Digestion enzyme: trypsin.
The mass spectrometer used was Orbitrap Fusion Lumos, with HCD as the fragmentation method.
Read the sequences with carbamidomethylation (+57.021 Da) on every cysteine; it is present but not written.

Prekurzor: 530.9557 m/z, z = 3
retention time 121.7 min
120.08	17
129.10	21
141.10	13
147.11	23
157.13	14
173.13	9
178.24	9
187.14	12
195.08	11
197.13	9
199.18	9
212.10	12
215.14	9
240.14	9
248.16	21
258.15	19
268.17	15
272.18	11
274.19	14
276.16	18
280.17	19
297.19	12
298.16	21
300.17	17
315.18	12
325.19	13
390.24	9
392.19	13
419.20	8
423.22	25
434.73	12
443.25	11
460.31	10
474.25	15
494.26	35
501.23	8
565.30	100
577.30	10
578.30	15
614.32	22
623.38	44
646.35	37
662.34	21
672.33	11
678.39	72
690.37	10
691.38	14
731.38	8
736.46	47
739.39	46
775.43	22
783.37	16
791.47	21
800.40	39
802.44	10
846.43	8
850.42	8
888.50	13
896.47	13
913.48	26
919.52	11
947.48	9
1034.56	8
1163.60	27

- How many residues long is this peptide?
  Number of residues: 13.

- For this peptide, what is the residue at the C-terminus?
  It is lysine (K).

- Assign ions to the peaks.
  F immonium (120.08), y1-H2O (129.10), y1 (147.11), y2-H2O (258.15), a2 (272.18), y2 (276.16), b2 (300.17), internal-WK (315.18), b6-NH3++ (392.19), internal-AAFE (419.20), y3 (423.22), y4 (494.26), internal-KEDQ (501.23), y5 (565.30), y11++ (646.35), b5 (672.33), y6 (678.39), y12++ (739.39), b6-NH3 (783.37), y7 (791.47), b6 (800.40), b7 (913.48), y8 (919.52), y9 (1034.56), y10 (1163.60)

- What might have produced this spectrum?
  IWKEDQLLAAFEK [almost certain]

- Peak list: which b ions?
  b2, b5, b6 and b7.

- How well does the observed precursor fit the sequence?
  Against the calculated m/z of 530.9557, the error is 0.0 ppm.